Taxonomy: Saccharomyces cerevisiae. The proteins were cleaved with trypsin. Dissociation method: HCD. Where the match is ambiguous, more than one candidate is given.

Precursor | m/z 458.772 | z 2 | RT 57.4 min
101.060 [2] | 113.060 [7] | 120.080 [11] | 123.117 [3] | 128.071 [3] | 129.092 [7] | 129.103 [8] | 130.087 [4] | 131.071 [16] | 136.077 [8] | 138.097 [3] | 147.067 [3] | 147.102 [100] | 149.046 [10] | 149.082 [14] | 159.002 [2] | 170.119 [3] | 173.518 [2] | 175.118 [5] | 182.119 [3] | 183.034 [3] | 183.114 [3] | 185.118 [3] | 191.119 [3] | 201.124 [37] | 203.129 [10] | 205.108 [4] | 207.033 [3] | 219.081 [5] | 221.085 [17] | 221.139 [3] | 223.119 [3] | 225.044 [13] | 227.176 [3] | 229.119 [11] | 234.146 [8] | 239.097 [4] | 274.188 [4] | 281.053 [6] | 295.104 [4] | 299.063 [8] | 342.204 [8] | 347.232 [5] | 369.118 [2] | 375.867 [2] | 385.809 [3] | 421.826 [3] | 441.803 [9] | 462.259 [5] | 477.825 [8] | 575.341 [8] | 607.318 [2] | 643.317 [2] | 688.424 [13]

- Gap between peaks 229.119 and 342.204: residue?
  The spacing of 113.085 matches leucine or isoleucine (L/I), whose residue mass is 113.084.

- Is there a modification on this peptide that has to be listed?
  None to report.

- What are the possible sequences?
  DLLLDISK
Estimated confidence: 0.99

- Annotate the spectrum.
  129.103  y1-18
130.087  y1-17
201.124  a2
223.119  y4-17^2+
229.119  b2
234.146  y2
342.204  b3
347.232  y3
462.259  y4
575.341  y5
688.424  y6

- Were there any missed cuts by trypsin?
  It has none.